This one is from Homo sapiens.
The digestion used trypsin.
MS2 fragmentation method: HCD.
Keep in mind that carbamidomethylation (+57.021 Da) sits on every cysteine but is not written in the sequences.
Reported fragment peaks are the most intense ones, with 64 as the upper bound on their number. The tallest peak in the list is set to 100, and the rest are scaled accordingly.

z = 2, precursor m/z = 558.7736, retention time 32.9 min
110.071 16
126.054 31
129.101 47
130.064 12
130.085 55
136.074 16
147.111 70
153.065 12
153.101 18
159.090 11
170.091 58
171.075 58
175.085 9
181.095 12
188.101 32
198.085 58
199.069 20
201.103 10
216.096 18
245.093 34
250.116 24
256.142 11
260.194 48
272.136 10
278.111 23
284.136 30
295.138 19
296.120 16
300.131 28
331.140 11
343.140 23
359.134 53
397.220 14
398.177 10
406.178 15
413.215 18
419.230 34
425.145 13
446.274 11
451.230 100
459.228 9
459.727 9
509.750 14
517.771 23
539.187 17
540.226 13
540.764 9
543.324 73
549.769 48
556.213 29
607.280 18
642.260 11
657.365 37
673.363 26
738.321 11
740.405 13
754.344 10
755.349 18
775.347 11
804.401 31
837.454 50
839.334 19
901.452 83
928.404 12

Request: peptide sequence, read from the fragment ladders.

Given a precursor m/z of 558.7736 and a charge of 2+, the neutral mass equals 1115.533 Da.

y series, C-terminal residue first, counted from water plus a proton (19.018):
y1 147.111: +128.093 = K
y2 260.194: +113.083 = L/I
y3 446.274: +186.080 = W
y4 543.324: +97.050 = P
y5 657.365: +114.041 = N
y6 804.401: +147.036 = M(+15.99)
y7 901.452: +97.051 = P
Mass difference, last y ion to MH+: 215.09 = a gap that may be N + T, or Q + S (this step gives no order)

These steps get as far as <gap 215.09>PM(ox)NPWLK, leaving the gaps open. L = Leu or Ile.

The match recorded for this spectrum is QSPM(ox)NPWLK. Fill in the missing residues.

Gap 215.09 -> QS (215.091)
Its calculated mass is 1115.543 Da, and the precursor gives 1115.533.

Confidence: 99%
Explained peaks: 129.10 [y1-H2O]; 130.09 [y1-NH3]; 147.11 [y1]; 159.09 [immonium W]; 188.10 [a2]; 198.09 [b2-H2O]; 199.07 [b2-NH3]; 216.10 [b2]; 245.09 [internal PM(ox)]; 256.14 [internal PW-CO]; 260.19 [y2]; 284.14 [internal PW]; 295.14 [b3-H2O]; 296.12 [b3-NH3]; 359.13 [internal PM(ox)N]; 397.22 [internal PWL]; 398.18 [internal NPW]; 419.23 [y7-CH4SO 2+]; 446.27 [y3]; 451.23 [y7 2+]; 543.32 [y4]; 549.77 [parent-H2O 2+]; 556.21 [b5-H2O]; 607.28 [b6-CH4SO]; 642.26 [internal PM(ox)NPW]; 657.37 [y5]; 740.41 [y6-CH4SO]; 755.35 [internal PM(ox)NPWL]; 804.40 [y6]; 837.45 [y7-CH4SO]; 901.45 [y7]